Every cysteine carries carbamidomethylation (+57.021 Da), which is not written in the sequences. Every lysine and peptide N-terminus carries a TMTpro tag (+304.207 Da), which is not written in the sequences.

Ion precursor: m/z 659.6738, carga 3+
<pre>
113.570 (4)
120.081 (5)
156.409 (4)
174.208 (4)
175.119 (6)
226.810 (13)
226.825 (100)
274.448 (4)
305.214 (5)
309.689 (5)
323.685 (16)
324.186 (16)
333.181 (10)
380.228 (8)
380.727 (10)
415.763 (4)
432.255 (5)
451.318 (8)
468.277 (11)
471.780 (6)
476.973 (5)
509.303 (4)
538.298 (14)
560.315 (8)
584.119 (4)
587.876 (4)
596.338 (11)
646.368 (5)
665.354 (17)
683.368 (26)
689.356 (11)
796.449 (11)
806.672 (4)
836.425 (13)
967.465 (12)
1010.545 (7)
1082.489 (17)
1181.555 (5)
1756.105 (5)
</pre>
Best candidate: YQSLVDMFEQSVAR
Est. probability: 99%
Mods: only the fixed ones | Elemental formula: C81[13C]7H138N20[15N]2O27S | Calculated monoisotopic mass: 1975.9998 Da | Precursor error: -0.1 ppm | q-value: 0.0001
Identified fragments: 175.119 y1, 432.255 y4, 560.315 y5, 689.356 y6, 836.425 y7, 967.465 y8, 1082.489 y9, 1181.555 y10, 468.277 b1, 596.338 b2, 683.368 b3, 796.449 b4, 1010.545 b6, 665.354 b3-H2O, 120.081 F immonium, 305.214 whole tag

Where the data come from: Proteins were cut into peptides with trypsin. What were the spectra measured on? Orbitrap Fusion Lumos.